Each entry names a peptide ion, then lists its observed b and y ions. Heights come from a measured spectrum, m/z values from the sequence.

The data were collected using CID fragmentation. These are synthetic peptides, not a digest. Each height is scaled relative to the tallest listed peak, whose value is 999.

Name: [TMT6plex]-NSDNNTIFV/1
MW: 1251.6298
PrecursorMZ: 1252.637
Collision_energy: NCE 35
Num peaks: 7
431.245 20 b_2
546.272 320 b_3
660.315 80 b_4
774.358 210 b_5
875.406 559 b_6
988.490 999 b_7
1135.558 909 b_8

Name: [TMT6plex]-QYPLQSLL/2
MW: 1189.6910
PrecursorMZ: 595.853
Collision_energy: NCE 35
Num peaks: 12
245.186 20 y_2
332.218 10 y_3
358.229 10 b_1
460.277 40 y_4
521.292 999 b_2
573.361 390 y_5
670.413 40 y_6
731.429 20 b_4
833.477 10 y_7
859.488 40 b_5
946.520 60 b_6
1059.604 10 b_7

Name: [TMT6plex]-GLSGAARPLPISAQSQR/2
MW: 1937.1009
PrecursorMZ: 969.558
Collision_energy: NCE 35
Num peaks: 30
400.276 42 b_2
487.308 42 b_3
544.329 42 b_4
589.305 21 y_5
615.366 64 b_5
626.860 21 y_11 2+
631.893 42 b_11 2+
675.409 21 b_12 2+
676.337 42 y_6
686.403 64 b_6
697.897 85 y_13 2+
710.927 42 b_13 2+
726.408 85 y_14 2+
774.957 128 b_14 2+
789.421 21 y_7
818.473 42 b_15 2+
826.466 106 y_16 2+
842.505 191 b_7
882.502 298 b_16 2+
886.474 128 y_8
939.557 999 b_8
1052.641 85 b_9
1096.611 340 y_10
1262.778 42 b_11
1349.810 21 b_12
1394.786 21 y_13
1420.847 42 b_13
1548.906 42 b_14
1635.938 21 b_15
1763.997 191 b_16

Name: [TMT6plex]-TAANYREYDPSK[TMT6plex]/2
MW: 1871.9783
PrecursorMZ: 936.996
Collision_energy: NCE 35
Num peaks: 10
376.276 70 y_1
463.308 20 y_2
473.292 20 b_3
560.361 699 y_3
657.320 130 b_9 2+
838.451 10 y_5
906.500 30 b_6
1035.542 10 b_7
1198.605 10 b_8
1313.632 999 b_9

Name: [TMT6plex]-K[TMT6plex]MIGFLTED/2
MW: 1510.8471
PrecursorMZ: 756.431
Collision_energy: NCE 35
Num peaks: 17
364.135 30 y_3
444.791 310 b_4 2+
477.219 20 y_4
518.325 619 b_5 2+
574.867 789 b_6 2+
587.428 120 b_1
625.391 999 b_7 2+
681.309 480 y_6
689.912 819 b_8 2+
718.469 130 b_2
794.393 10 y_7
831.553 180 b_3
888.574 100 b_4
925.434 20 y_8
1035.643 200 b_5
1148.727 180 b_6
1249.774 40 b_7

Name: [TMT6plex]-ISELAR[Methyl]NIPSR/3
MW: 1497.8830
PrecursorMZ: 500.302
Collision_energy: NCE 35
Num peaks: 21
175.119 130 y_1
262.151 10 y_2
343.254 70 b_1
359.204 220 y_3
378.727 20 y_6 2+
414.246 20 y_7 2+
430.286 40 b_2
457.287 120 b_6 2+
470.788 809 y_8 2+
472.288 190 y_4
514.309 240 b_7 2+
535.309 20 y_9 2+
559.329 410 b_3
570.851 430 b_8 2+
578.825 240 y_10 2+
586.331 270 y_5
619.377 50 b_9 2+
662.893 769 b_10 2+
672.413 999 b_4
743.450 220 b_5
1140.694 10 b_8

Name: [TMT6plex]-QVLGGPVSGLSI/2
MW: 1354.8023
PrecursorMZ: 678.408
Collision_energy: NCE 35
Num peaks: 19
219.134 184 y_2
332.218 26 y_3
358.229 79 b_1
389.239 105 y_4
457.297 263 b_2
476.271 605 y_5
570.381 815 b_3
575.340 53 y_6
627.403 184 b_4
672.393 53 y_7
684.424 158 b_5
729.414 105 y_8
786.436 316 y_9
880.545 999 b_7
899.520 210 y_10
967.577 368 b_8
998.588 53 y_11
1024.599 421 b_9
1137.683 421 b_10

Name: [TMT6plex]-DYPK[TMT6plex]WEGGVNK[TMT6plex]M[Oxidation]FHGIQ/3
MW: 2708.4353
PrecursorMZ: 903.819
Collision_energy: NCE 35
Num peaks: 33
345.197 636 b_1
454.241 227 y_4
481.789 182 b_4 2+
508.260 182 b_2
574.829 182 b_5 2+
601.309 91 y_5
610.326 91 y_8 2+
639.350 727 b_6 2+
667.861 182 b_7 2+
688.371 45 y_10 2+
696.372 182 b_8 2+
716.882 318 y_11 2+
745.906 500 b_9 2+
748.345 182 y_6
781.403 136 y_12 2+
802.927 272 b_10 2+
874.443 136 y_13 2+
962.571 91 b_4
981.556 454 b_11 2+
1055.074 227 b_12 2+
1101.598 363 y_15 2+
1105.603 136 y_7
1128.608 409 b_13 2+
1148.651 182 b_5
1183.130 954 y_16 2+
1197.138 91 b_14 2+
1219.646 136 y_8
1225.648 91 b_15 2+
1277.693 999 b_6
1282.190 136 b_16 2+
1334.714 45 b_7
1432.757 182 y_11
1490.804 91 b_9

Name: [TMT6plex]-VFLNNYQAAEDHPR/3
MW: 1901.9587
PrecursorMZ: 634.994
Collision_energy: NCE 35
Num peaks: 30
205.119 40 y_3 2+
262.632 30 y_4 2+
272.172 290 y_2
327.154 10 y_5 2+
329.239 60 b_1
362.672 100 y_6 2+
398.191 100 y_7 2+
409.231 509 y_3
462.220 80 y_8 2+
476.307 260 b_2
524.258 210 y_4
543.752 150 y_9 2+
589.391 280 b_3
600.773 100 y_10 2+
653.300 300 y_5
657.795 20 y_11 2+
703.434 280 b_4
724.337 579 y_6
787.871 20 y_13 2+
795.374 889 y_7
816.404 460 b_12 2+
817.477 999 b_5
864.931 70 b_13 2+
923.433 360 y_8
980.540 230 b_6
1086.496 30 y_9
1108.599 80 b_7
1179.636 30 b_8
1379.716 10 b_10
1494.743 40 b_11

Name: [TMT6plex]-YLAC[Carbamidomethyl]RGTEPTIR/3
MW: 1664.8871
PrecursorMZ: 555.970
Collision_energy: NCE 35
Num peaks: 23
175.119 100 y_1
243.655 10 y_4 2+
288.203 20 y_2
389.251 10 y_3
393.234 70 b_1
447.247 240 b_5 2+
465.262 90 y_8 2+
475.758 40 b_6 2+
486.303 639 y_4
506.318 130 b_2
526.281 330 b_7 2+
545.277 40 y_9 2+
577.355 280 b_3
580.796 30 y_10 2+
590.803 999 b_8 2+
615.346 90 y_5
637.338 110 y_11 2+
639.329 50 b_9 2+
689.853 689 b_10 2+
716.394 50 y_6
737.385 210 b_4
746.395 450 b_11 2+
773.415 280 y_7

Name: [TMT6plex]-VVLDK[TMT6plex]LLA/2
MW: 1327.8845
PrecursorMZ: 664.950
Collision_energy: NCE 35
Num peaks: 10
329.239 217 b_1
428.307 145 b_2
507.342 290 b_5 2+
541.391 101 b_3
563.884 999 b_6 2+
620.426 912 b_7 2+
673.481 463 y_4
788.508 116 y_5
901.592 188 y_6
1000.660 304 y_7

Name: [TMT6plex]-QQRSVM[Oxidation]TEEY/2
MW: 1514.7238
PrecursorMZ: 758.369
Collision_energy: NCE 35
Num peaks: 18
311.124 20 y_2
358.229 40 b_1
414.748 50 b_5 2+
486.287 30 b_2
488.266 50 b_6 2+
538.790 70 b_7 2+
541.214 20 y_4
603.311 470 b_8 2+
642.388 70 b_3
667.832 999 b_9 2+
688.249 20 y_5
729.421 60 b_4
828.489 70 b_5
975.524 50 b_6
1030.451 20 y_8
1076.572 20 b_7
1158.510 40 y_9
1205.615 50 b_8